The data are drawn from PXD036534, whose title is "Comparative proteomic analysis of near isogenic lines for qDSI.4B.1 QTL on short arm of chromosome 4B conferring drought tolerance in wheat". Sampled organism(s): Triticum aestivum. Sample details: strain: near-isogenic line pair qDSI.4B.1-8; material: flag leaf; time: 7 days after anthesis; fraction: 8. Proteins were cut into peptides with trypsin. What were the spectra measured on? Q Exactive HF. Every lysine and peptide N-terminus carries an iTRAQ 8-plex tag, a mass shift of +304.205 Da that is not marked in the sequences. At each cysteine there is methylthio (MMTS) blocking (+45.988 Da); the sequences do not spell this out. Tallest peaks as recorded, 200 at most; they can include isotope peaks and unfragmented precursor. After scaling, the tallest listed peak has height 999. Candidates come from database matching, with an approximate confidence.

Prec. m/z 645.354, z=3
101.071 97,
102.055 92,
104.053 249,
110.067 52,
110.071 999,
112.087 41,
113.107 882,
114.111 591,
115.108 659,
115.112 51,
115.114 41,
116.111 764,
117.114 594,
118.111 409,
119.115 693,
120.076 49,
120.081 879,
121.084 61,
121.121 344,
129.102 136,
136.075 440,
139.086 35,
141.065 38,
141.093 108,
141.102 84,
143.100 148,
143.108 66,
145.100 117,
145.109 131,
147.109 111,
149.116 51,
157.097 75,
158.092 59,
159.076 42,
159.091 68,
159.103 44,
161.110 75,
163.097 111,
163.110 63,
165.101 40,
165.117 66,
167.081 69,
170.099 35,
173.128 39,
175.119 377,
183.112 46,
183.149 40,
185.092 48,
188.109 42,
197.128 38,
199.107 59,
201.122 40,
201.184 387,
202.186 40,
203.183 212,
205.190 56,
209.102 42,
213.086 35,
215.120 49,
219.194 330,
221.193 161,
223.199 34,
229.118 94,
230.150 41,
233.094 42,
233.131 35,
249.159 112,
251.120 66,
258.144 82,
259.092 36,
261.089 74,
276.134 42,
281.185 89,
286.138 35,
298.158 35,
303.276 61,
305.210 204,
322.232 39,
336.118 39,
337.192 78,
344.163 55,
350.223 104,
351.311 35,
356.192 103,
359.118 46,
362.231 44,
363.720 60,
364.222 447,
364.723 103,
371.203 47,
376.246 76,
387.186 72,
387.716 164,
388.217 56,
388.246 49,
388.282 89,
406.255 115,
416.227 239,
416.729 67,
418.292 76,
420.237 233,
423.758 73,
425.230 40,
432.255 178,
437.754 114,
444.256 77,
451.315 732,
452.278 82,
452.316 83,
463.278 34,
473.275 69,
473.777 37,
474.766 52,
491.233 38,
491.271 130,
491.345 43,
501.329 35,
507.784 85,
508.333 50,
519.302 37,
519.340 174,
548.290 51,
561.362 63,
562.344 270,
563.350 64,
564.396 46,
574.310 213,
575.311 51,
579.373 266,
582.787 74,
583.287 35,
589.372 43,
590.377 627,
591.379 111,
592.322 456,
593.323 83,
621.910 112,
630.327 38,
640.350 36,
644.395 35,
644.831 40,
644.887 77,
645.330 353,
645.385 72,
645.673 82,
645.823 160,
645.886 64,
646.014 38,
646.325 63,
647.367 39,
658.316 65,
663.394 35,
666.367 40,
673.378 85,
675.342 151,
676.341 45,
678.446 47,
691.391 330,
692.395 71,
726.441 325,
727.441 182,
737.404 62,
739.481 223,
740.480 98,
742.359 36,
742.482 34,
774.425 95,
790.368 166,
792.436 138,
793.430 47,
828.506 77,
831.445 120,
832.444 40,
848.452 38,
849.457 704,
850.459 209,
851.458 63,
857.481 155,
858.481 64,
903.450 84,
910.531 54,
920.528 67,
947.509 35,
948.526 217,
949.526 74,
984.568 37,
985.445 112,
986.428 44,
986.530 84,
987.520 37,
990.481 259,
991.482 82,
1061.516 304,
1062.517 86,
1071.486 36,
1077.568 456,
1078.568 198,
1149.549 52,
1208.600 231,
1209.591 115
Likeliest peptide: N[Deamidated]ATVTGVEMFQK
Assignment confidence: very high, 99%
Modified residues: deamidation on N1
Formula: C71[13C]14H140N20[15N]2O26S
Share of listed intensity explained: 46%
Assigned peaks: Q immonium (101.071) | E immonium (102.055) | M immonium (104.053) | reporter ion (113.107) | reporter ion (114.111) | reporter ion (115.108) | reporter ion (115.112) | reporter ion (115.114) | reporter ion (116.111) | reporter ion (117.114) | reporter ion (118.111) | reporter ion (119.115) | reporter ion (121.121) | internal VTG (258.144) | internal GVE (286.138) | intact tag (305.210) | y3^2+ (363.720) | internal TGVE (387.186) | b1 (420.237) | y1 (451.315) | y1 M+1 (452.316) | a2 (463.278) | b2 (491.271) | y2-H2O (561.362) | y2-NH3 (562.344) | y2-NH3 M+1 (563.350) | b3-H2O (574.310) | b3-H2O M+1 (575.311) | y2 (579.373) | b3 (592.322) | b3 M+1 (593.323) | a4 (663.394) | b4-H2O (673.378) | b4 (691.391) | b4 M+1 (692.395) | y3 (726.441) | y3 M+1 (727.441) | b5-H2O (774.425) | b5 (792.436) | b6-H2O (831.445) | b6-H2O M+1 (832.444) | b6 (849.457) | b6 M+1 (850.459) | b6 M+2 (851.458) | y4 (857.481) | y4 M+1 (858.481) | a7 (920.528) | b7 (948.526) | b7 M+1 (949.526) | y5 (986.530) | b8 (1077.568) | b8 M+1 (1078.568) | b9 (1208.600)